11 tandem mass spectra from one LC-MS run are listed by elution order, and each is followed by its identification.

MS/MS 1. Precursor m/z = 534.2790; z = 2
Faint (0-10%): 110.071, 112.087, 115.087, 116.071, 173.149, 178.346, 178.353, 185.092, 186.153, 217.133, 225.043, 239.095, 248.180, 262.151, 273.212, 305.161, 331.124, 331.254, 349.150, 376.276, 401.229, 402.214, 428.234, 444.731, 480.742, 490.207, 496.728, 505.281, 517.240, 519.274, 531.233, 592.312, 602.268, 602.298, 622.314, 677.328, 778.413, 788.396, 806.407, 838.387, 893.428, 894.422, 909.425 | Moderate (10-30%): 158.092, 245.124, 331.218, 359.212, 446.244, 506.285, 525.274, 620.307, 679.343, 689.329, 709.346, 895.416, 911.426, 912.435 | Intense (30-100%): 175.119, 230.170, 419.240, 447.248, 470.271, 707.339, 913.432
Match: [TMT6plex]-ESSSSVSR (confidence 99%)
Formula: C39[13C]4H75N12[15N]O18
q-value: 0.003
Fragment matches: 175.119 [y1 +R] | 262.151 [y2 +S] | 622.314 [y6] | 709.346 [y7 +S] | 359.212 [b1 +[TMT6plex]-E] | 446.244 [b2 +S] | 620.307 [b4 +SS] | 707.339 [b5 +S] | 806.407 [b6 +V] | 158.092 [y1-NH3] | 245.124 [y2-NH3] | 428.234 [b2-H2O] | 602.298 [b4-H2O] | 689.329 [b5-H2O] | 788.396 [b6-H2O] | 331.218 [a1] | 505.281 [a3] | 592.312 [a4] | 679.343 [a5] | 778.413 [a6] | 525.274 [precursor-H2O++] | 112.087 [imm R-NH3] | 230.170 [tag ion]

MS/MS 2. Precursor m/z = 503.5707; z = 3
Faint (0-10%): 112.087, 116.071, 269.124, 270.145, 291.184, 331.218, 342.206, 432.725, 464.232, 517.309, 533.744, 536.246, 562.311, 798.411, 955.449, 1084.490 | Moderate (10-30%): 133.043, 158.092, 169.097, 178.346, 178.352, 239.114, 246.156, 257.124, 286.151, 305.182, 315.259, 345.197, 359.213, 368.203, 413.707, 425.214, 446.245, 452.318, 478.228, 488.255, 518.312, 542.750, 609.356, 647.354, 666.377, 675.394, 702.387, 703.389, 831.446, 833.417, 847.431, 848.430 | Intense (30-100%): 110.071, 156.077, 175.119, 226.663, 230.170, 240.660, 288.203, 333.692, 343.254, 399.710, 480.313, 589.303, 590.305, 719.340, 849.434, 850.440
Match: [TMT6plex]-IHEGC[Carbamidomethyl]EEPATH (confidence 99%)
Formula: C60[13C]4H98N17[15N]O22S
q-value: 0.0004
Fragment matches: 156.077 [y1 +H] | 257.124 [y2 +T] | 425.214 [y4 +PA] | 343.254 [b1 +[TMT6plex]-I] | 480.313 [b2 +H] | 240.660 [b2++] | 609.356 [b3 +E] | 305.182 [b3++] | 666.377 [b4 +G] | 333.692 [b4++] | 413.707 [b5++ +C[Carbamidomethyl]] | 955.449 [b6 +E] | 478.228 [b6++] | 1084.490 [b7 +E] | 542.750 [b7++] | 239.114 [y2-H2O] | 536.246 [y5-H2O] | 533.744 [b7-H2O++] | 315.259 [a1] | 452.318 [a2] | 169.097 [internal-PA] | 270.145 [internal-PAT] | 110.071 [imm H] | 133.043 [imm C(cam)] | 230.170 [tag ion]

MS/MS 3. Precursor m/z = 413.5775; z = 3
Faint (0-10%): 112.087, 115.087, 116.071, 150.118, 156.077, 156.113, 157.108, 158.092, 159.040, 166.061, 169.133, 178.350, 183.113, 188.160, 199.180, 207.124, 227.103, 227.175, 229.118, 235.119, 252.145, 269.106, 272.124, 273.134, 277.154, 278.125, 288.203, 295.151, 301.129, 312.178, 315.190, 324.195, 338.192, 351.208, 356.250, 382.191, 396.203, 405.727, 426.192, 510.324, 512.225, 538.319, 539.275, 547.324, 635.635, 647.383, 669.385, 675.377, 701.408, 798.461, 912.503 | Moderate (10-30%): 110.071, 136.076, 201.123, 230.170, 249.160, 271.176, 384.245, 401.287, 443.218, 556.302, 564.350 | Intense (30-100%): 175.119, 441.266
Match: [TMT6plex]-PGGPHYILR (confidence 99%)
Formula: C55[13C]4H92N15[15N]O13
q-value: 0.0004
Fragment matches: 175.119 [y1 +R] | 288.203 [y2 +L] | 401.287 [y3 +I] | 564.350 [y4 +Y] | 701.408 [y5 +H] | 351.208 [y5++] | 798.461 [y6 +P] | 912.503 [y8 +GG] | 384.245 [b2 +[TMT6plex]-PG] | 441.266 [b3 +G] | 538.319 [b4 +P] | 675.377 [b5 +H] | 338.192 [b5++] | 157.108 [y1-H2O] | 158.092 [y1-NH3] | 271.176 [y2-NH3] | 547.324 [y4-NH3] | 356.250 [a2] | 510.324 [a4] | 647.383 [a5] | 199.180 [internal-IL-CO] | 207.124 [internal-PH-CO] | 227.175 [internal-IL] | 235.119 [internal-PH] | 249.160 [internal-YI-CO] | 273.134 [internal-HY-CO] | 277.154 [internal-YI] | 301.129 [internal-HY] | 110.071 [imm H] | 112.087 [imm R-NH3] | 136.076 [imm Y] | 230.170 [tag ion]

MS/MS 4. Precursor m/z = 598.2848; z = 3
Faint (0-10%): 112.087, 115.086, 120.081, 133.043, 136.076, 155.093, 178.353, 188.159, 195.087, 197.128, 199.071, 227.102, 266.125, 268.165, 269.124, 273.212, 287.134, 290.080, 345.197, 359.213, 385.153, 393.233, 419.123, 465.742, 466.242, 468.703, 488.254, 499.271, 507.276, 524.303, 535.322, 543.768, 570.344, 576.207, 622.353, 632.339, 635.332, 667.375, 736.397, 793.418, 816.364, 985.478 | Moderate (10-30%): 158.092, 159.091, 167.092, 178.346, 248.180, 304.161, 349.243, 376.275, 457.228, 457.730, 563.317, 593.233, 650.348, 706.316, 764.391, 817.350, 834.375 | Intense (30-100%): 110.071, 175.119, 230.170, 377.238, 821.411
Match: [TMT6plex]-FWSNGHQLC[Carbamidomethyl]EER selected as M+1 (confidence 99%)
Formula: C75[13C]4H115N22[15N]O23S
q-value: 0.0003
Fragment matches: 175.119 [y1 +R] | 304.161 [y2 +E] | 593.233 [y4 +C[Carbamidomethyl]E] | 706.316 [y5 +L] | 834.375 [y6 +Q] | 377.238 [b1 +[TMT6plex]-F] | 563.317 [b2 +W] | 650.348 [b3 +S] | 764.391 [b4 +N] | 821.411 [b5 +G] | 543.768 [b7++ +HQ] | 158.092 [y1-NH3] | 287.134 [y2-NH3] | 576.207 [y4-NH3] | 816.364 [y6-H2O] | 817.350 [y6-NH3] | 632.339 [b3-H2O] | 349.243 [a1] | 535.322 [a2] | 622.353 [a3] | 736.397 [a4] | 793.418 [a5] | 167.092 [internal-GH-CO] | 195.087 [internal-GH] | 266.125 [internal-HQ] | 290.080 [internal-C[Carbamidomethyl]E] | 419.123 [internal-C[Carbamidomethyl]EE] | 110.071 [imm H] | 112.087 [imm R-NH3] | 120.081 [imm F] | 133.043 [imm C(cam)] | 159.091 [imm W] | 230.170 [tag ion]

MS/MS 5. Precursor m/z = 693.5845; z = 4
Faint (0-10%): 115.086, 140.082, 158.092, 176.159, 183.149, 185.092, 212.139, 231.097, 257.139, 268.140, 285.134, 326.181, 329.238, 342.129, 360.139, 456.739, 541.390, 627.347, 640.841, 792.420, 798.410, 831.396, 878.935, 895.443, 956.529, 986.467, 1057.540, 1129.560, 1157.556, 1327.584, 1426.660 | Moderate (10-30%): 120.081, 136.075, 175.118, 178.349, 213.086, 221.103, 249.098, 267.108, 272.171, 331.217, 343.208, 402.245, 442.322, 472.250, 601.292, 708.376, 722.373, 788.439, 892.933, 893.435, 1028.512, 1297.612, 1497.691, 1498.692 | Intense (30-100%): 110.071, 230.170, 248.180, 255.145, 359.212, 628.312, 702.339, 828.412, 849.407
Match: [TMT6plex]-EPGDQRPLGTYPDEHFTEEAPR selected as M+1 (confidence 99%)
Formula: C118[13C]4H181N32[15N]O41
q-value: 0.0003
Fragment matches: 175.118 [y1 +R] | 272.171 [y2 +P] | 343.208 [y3 +A] | 472.250 [y4 +E] | 601.292 [y5 +E] | 702.339 [y6 +T] | 849.407 [y7 +F] | 986.467 [y8 +H] | 1327.584 [y11 +PDE] | 359.212 [b1 +[TMT6plex]-E] | 628.312 [b4 +PGD] | 456.739 [b6++ +QR] | 640.841 [b10++] | 722.373 [b11++ +Y] | 828.412 [b13++ +PD] | 892.933 [b14++ +E] | 158.092 [y1-NH3] | 255.145 [y2-NH3] | 326.181 [y3-NH3] | 831.396 [y7-H2O] | 895.443 [b6-NH3] | 331.217 [a1] | 185.092 [internal-PD-CO] | 213.086 [internal-PD] | 231.097 [internal-TE] | 249.098 [internal-EH-H2O] | 257.139 [internal-HF-CO] | 267.108 [internal-EH] | 285.134 [internal-HF] | 342.129 [internal-PDE] | 360.139 [internal-TEE] | 110.071 [imm H] | 120.081 [imm F] | 136.075 [imm Y] | 230.170 [tag ion] | 893.435 [b14++ iso1]

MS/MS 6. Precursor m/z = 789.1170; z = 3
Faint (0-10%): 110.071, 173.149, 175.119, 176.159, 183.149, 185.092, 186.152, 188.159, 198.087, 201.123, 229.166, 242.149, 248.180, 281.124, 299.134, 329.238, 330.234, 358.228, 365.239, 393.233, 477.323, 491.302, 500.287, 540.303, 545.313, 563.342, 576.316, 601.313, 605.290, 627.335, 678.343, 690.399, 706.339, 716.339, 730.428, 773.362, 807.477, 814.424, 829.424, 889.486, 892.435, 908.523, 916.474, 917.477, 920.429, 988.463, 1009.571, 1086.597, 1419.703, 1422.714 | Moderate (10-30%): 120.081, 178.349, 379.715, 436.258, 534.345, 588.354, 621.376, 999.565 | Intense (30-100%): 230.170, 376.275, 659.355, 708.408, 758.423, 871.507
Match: [TMT6plex]-QGADDGFVTVSLK[TMT6plex]PDK[TMT6plex] selected as M+1 (confidence 99%)
Formula: C97[13C]12H177N22[15N]3O32
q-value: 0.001
Fragment matches: 376.275 [y1 +K[TMT6plex]] | 491.302 [y2 +D] | 588.354 [y3 +P] | 358.228 [b1 +[TMT6plex]-Q] | 601.313 [b4 +GAD] | 716.339 [b5 +D] | 773.362 [b6 +G] | 920.429 [b7 +F] | 330.234 [a1] | 892.435 [a7] | 120.081 [imm F] | 230.170 [tag ion]

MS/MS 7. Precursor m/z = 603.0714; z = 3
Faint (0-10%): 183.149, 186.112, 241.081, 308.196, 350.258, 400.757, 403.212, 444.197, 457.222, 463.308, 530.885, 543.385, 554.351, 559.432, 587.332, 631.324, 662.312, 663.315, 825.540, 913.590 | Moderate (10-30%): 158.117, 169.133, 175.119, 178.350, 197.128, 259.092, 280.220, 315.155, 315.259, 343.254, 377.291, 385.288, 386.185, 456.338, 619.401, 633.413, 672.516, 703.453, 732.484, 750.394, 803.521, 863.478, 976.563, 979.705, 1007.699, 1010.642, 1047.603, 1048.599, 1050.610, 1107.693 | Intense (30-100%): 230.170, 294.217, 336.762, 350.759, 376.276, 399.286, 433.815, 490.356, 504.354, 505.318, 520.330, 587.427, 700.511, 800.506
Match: [TMT6plex]-K[TMT6plex]LPPLPVVEK[TMT6plex] (confidence 99%)
Formula: C78[13C]12H154N15[15N]3O19
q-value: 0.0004
Fragment matches: 376.276 [y1 +K[TMT6plex]] | 505.318 [y2 +E] | 703.453 [y4 +VV] | 800.506 [y5 +P] | 400.757 [y5++] | 913.590 [y6 +L] | 1010.642 [y7 +P] | 1107.693 [y8 +P] | 554.351 [y8++] | 587.427 [b1 +[TMT6plex]-K[TMT6plex]] | 294.217 [b1++] | 700.511 [b2 +L] | 350.759 [b2++] | 399.286 [b3++ +P] | 1007.699 [b5 +PL] | 504.354 [b5++] | 559.432 [a1] | 672.516 [a2] | 979.705 [a5] | 169.133 [internal-PV-CO] | 197.128 [internal-PV] | 308.196 [internal-LPP] | 230.170 [tag ion]

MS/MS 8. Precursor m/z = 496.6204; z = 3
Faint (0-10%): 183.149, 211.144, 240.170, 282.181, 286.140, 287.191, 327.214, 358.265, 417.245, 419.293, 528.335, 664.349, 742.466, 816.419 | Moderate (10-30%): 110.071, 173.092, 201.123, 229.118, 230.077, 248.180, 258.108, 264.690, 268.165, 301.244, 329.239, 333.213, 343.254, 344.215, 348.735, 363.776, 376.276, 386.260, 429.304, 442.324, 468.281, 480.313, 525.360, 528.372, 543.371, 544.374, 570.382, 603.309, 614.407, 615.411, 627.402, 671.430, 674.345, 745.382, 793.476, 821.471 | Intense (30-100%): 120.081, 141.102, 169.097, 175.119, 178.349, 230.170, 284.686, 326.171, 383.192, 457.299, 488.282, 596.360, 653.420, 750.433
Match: [TMT6plex]-NLLTAAADAIER selected as M+1 (confidence 99%)
Formula: C61[13C]4H112N17[15N]O21
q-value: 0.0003
Fragment matches: 175.119 [y1 +R] | 417.245 [y3 +IE] | 488.282 [y4 +A] | 603.309 [y5 +D] | 674.345 [y6 +A] | 745.382 [y7 +A] | 816.419 [y8 +A] | 344.215 [b1 +[TMT6plex]-N] | 457.299 [b2 +L] | 570.382 [b3 +L] | 671.430 [b4 +T] | 742.466 [b5 +A] | 653.420 [b4-H2O] | 429.304 [a2] | 258.108 [internal-AAD] | 230.170 [tag ion]

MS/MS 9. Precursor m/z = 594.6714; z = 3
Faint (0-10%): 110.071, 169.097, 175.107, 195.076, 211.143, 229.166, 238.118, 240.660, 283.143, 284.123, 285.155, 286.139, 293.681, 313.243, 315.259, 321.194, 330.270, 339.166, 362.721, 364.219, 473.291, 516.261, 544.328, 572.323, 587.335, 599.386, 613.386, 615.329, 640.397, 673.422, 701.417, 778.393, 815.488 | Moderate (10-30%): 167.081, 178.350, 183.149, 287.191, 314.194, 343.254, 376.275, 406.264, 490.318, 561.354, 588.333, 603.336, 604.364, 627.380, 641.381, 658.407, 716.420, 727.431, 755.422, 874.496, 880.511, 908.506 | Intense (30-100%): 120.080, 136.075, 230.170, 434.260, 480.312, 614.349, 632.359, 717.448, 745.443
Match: [TMT6plex]-GFPTIYFS[Dehydrated]PANK[TMT6plex] (confidence 90%)
Formula: C81[13C]8H130N16[15N]2O20
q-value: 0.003
Fragment matches: 376.275 [y1 +K[TMT6plex]] | 490.318 [y2 +N] | 561.354 [y3 +A] | 658.407 [y4 +P] | 727.431 [y5 +S[Dehydrated]] | 364.219 [y5++] | 874.496 [y6 +F] | 287.191 [b1 +[TMT6plex]-G] | 434.260 [b2 +F] | 632.359 [b4 +PT] | 745.443 [b5 +I] | 908.506 [b6 +Y] | 473.291 [y2-NH3] | 544.328 [y3-NH3] | 640.397 [y4-H2O] | 641.381 [y4-NH3] | 321.194 [y4-NH3++] | 614.349 [b4-H2O] | 406.264 [a2] | 604.364 [a4] | 717.448 [a5] | 880.511 [a6] | 167.081 [internal-S[Dehydrated]P] | 169.097 [internal-PA] | 238.118 [internal-S[Dehydrated]PA] | 120.080 [imm F] | 136.075 [imm Y] | 230.170 [tag ion]

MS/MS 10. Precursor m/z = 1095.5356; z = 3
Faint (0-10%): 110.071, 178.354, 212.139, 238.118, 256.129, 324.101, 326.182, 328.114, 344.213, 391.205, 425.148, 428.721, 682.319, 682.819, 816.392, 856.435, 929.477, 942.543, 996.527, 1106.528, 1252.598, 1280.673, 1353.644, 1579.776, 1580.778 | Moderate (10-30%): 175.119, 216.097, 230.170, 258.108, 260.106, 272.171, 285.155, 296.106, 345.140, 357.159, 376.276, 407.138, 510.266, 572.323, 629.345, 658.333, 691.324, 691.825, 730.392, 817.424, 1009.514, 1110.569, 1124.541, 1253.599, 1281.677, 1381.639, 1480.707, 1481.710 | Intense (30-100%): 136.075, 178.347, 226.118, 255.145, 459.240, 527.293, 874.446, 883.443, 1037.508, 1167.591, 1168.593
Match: [TMT6plex]-NDIGTSGYSQEVVC[Carbamidomethyl]YTLGNIPQMPSAPR selected as M+1 (confidence 99%)
Formula: C138[13C]4H224N37[15N]O47S2
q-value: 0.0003
Fragment matches: 175.119 [y1 +R] | 272.171 [y2 +P] | 527.293 [y5 +PSA] | 658.333 [y6 +M] | 883.443 [y8 +PQ] | 996.527 [y9 +I] | 1110.569 [y10 +N] | 1167.591 [y11 +G] | 1280.673 [y12 +L] | 344.213 [b1 +[TMT6plex]-N] | 459.240 [b2 +D] | 572.323 [b3 +I] | 629.345 [b4 +G] | 730.392 [b5 +T] | 817.424 [b6 +S] | 874.446 [b7 +G] | 1037.508 [b8 +Y] | 1124.541 [b9 +S] | 1252.598 [b10 +Q] | 1381.639 [b11 +E] | 1480.707 [b12 +V] | 1579.776 [b13 +V] | 255.145 [y2-NH3] | 326.182 [y3-NH3] | 510.266 [y5-NH3] | 856.435 [b7-H2O] | 1106.528 [b9-H2O] | 1009.514 [a8] | 1353.644 [a11] | 216.097 [internal-SQ] | 226.118 [internal-PQ] | 238.118 [internal-PSA-H2O] | 256.129 [internal-PSA] | 258.108 [internal-QE] | 260.106 [internal-VC[Carbamidomethyl]] | 285.155 [internal-LGN] | 296.106 [internal-C[Carbamidomethyl]Y-CO] | 324.101 [internal-C[Carbamidomethyl]Y] | 345.140 [internal-SQE] | 357.159 [internal-PQM] | 407.138 [internal-C[Carbamidomethyl]YT-H2O] | 425.148 [internal-C[Carbamidomethyl]YT] | 136.075 [imm Y] | 230.170 [tag ion] | 1168.593 [y11 iso1] | 1253.599 [b10 iso1] | 1281.677 [y12 iso1] | 1481.710 [b12 iso1] | 1580.778 [b13 iso1]

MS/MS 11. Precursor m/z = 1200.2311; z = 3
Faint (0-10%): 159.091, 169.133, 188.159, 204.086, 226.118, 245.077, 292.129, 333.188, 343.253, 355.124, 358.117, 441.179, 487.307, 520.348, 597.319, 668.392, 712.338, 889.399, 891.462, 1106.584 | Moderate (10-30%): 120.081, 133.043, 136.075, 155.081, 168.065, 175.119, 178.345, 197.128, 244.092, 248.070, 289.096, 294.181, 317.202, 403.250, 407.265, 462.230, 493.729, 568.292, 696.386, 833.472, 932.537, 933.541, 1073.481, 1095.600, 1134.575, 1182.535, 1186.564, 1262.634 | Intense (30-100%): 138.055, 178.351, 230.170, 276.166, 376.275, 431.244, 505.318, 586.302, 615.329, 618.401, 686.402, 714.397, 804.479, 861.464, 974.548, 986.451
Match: [TMT6plex]-SNPSVFLC[Carbamidomethyl]QC[Carbamidomethyl]SC[Carbamidomethyl]YVAEDQQYQWLEK[TMT6plex] selected as M+1 (confidence 95%)
Formula: C152[13C]8H239N37[15N]2O49S3
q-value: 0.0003
Fragment matches: 376.275 [y1 +K[TMT6plex]] | 505.318 [y2 +E] | 618.401 [y3 +L] | 804.479 [y4 +W] | 932.537 [y5 +Q] | 1095.600 [y6 +Y] | 317.202 [b1 +[TMT6plex]-S] | 431.244 [b2 +N] | 615.329 [b4 +PS] | 714.397 [b5 +V] | 861.464 [b6 +F] | 974.548 [b7 +L] | 1134.575 [b8 +C[Carbamidomethyl]] | 1262.634 [b9 +Q] | 487.307 [y2-H2O] | 597.319 [b4-H2O] | 696.386 [b5-H2O] | 403.250 [a2] | 686.402 [a5] | 833.472 [a6] | 1106.584 [a8] | 244.092 [internal-DQ] | 245.077 [internal-ED] | 248.070 [internal-C[Carbamidomethyl]S] | 289.096 [internal-C[Carbamidomethyl]Q] | 292.129 [internal-QY] | 120.081 [imm F] | 133.043 [imm C(cam)] | 136.075 [imm Y] | 159.091 [imm W] | 230.170 [tag ion] | 933.541 [y5 iso1]

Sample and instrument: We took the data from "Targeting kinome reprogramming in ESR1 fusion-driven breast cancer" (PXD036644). Species in the dataset: Homo sapiens and Mus musculus. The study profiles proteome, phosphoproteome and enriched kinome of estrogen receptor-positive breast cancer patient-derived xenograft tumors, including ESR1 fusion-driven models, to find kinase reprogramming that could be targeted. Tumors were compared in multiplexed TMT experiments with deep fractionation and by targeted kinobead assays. Cryo-pulverized tumors lysed in 8M urea, LysC/trypsin digested, TMT11 labelled, high-pH RP fractionated (96 to 25 fractions); Fe-NTA phosphopeptide enrichment; Easy-nLC 1200 with Orbitrap Fusion Lumos, HCD. Sample conditions: material: patient-derived xenograft tumor; clinical group: ER-positive breast cancer; fraction: 05. Protein cleavage by trypsin. Which fragmentation method? HCD.